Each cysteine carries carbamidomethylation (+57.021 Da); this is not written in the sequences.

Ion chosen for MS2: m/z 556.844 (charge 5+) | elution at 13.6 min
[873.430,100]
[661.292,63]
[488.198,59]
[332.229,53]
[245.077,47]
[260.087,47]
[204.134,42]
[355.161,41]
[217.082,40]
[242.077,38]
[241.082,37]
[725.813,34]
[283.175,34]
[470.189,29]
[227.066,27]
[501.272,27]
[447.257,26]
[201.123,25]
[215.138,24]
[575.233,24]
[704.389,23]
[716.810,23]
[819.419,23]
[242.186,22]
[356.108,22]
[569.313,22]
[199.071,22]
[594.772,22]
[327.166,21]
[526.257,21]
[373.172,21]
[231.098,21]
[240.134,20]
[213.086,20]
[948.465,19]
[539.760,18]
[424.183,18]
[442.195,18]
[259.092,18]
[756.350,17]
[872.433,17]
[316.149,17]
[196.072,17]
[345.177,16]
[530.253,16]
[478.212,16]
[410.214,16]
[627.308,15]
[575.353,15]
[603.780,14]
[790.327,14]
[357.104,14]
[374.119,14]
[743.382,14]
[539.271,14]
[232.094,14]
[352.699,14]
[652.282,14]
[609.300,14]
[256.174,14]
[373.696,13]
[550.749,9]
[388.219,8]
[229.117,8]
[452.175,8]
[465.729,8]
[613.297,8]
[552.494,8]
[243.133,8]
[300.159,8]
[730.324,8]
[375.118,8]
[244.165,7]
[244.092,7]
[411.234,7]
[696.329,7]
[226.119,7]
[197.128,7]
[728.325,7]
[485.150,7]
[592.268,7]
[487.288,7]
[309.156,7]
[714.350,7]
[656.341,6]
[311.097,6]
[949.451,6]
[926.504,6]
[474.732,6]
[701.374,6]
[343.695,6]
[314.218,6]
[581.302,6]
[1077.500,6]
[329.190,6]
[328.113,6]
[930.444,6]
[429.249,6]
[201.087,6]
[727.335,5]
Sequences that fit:
1) N[+0.9840]GSLDSPGKQDTEEDEEEDEKDKGK [0.99]
Elemental formula: C110H174N30O54; Calculated mass: 2779.1792 Da; Share of listed intensity explained: 65%; Backbone bonds with an ion: 17 of 24; Source protein: Nuclear migration protein nudC (NUDC, Q9Y266); Measured neutral mass: 2779.184 Da; Stretches of unproven order: N1-S3, P7-D11, G24-K25
Labelled peaks: int. DT-H2O = 199.07, int. SL = 201.12, y2 = 204.13, int. TE-H2O = 213.09, int. DT = 217.08, int. ED-H2O = 227.07, int. LD = 229.12, int. TE = 231.10, a3 = 232.09, int. EE-H2O = 241.08, b3-H2O = 242.08, int. QD = 244.09, int. ED = 245.08, int. EE = 259.09, b3 = 260.09, int. PGK = 283.18, y3-H2O = 314.22, int. SLD = 316.15, y3 = 332.23, y6-H2O^2+ = 343.70, a4 = 345.18, y6^2+ = 352.70, b4-H2O = 355.16, int. EED-H2O = 356.11, b4 = 373.17, int. EED = 374.12, y7^2+ = 410.21, int. PGKQ = 411.23, y4-H2O = 429.25, y4 = 447.26, y8-H2O^2+ = 465.73, b5-H2O = 470.19, y8^2+ = 474.73, b5 = 488.20, y9-H2O^2+ = 530.25, b11^2+ = 550.75, b6 = 575.23, y5 = 575.35, b12-H2O^2+ = 592.27, y10-H2O^2+ = 594.77, y10^2+ = 603.78, int. PGKQDT = 627.31, y11-H2O^2+ = 652.28, y11^2+ = 661.29, y6 = 704.39, y12-H2O^2+ = 716.81, y12^2+ = 725.81, b14^2+ = 730.32, y13^2+ = 790.33, y7 = 819.42, y8-H2O = 930.44, y8 = 948.47, y9 = 1077.50

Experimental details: Sample from Homo sapiens. SILAC-SPROX was used to compare protein folding stability between breast cancer cell lines, here MCF-7 and MDA-MB-231. Each run holds a mix of light- and heavy-labelled lysates from the two cell lines exposed to one chemical denaturant concentration before methionine oxidation. Three experimental replicates of 12 runs each were acquired. Experimental condition: method: SILAC-SPROX, Q Exactive; silac mixed cell lines: MCF-7 and MDA-MB-231. Digestion was done with trypsin. Tandem mass spectra were obtained by HCD.